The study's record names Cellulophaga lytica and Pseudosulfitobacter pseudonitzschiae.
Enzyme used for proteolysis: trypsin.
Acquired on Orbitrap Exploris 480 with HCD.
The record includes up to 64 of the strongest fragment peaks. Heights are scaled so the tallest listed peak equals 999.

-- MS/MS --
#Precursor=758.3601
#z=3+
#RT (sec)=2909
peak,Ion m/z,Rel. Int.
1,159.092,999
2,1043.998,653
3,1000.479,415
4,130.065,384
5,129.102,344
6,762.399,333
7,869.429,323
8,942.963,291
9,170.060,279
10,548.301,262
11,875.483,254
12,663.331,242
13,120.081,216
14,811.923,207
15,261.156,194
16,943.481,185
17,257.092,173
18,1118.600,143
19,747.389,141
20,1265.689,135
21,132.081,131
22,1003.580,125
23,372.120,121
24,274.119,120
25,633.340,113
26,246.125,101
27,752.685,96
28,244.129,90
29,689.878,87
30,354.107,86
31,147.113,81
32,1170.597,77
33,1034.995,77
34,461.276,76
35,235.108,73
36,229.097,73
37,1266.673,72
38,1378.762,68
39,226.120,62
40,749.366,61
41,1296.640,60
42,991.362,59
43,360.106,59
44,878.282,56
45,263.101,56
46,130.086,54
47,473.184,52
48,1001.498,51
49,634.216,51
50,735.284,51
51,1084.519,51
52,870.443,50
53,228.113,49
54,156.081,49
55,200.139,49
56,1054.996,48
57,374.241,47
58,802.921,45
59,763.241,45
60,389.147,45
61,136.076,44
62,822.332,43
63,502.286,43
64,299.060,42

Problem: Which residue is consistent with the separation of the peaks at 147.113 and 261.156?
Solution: The observed gap, 114.043, agrees with the residue mass of asparagine (N), 114.043.

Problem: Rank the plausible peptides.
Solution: WSDFDEDLFDKIVDSSLNK
Estimated probability: 99%
Lower-ranked matches: none

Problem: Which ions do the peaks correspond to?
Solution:
ion	m/z
imm. F	120.081
y1-H2O	129.102
y1-NH3	130.086
y1	147.113
imm. W	159.092
internal DF-CO	235.108
y2-NH3	244.129
a2	246.125
y2	261.156
internal DF	263.101
b2	274.119
internal DED	360.106
y3	374.241
b3	389.147
y4	461.276
y9++	502.286
y5	548.301
y11++	633.340
y6	663.331
y12++	689.878
y13++	747.389
precursor-NH3+++	752.685
y7	762.399
y14-H2O++	802.921
y14++	811.923
y15++	869.429
y8	875.483
y16++	942.963
y17++	1000.479
y9	1003.580
y18-H2O++	1034.995
y18++	1043.998
y10	1118.600
y11	1265.689
y12	1378.762

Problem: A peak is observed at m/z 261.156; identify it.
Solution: Identity of m/z 261.156: y2 - the last 2 residues (NK), charge 1+.

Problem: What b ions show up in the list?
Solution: b2 and b3.

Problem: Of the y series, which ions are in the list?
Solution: y1, y2, y3, y4, y5, y6, y7, y8, y9, y10, y11, y12, y13, y14, y15, y16, y17 and y18.

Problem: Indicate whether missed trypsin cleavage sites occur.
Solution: 1 missed, following K11.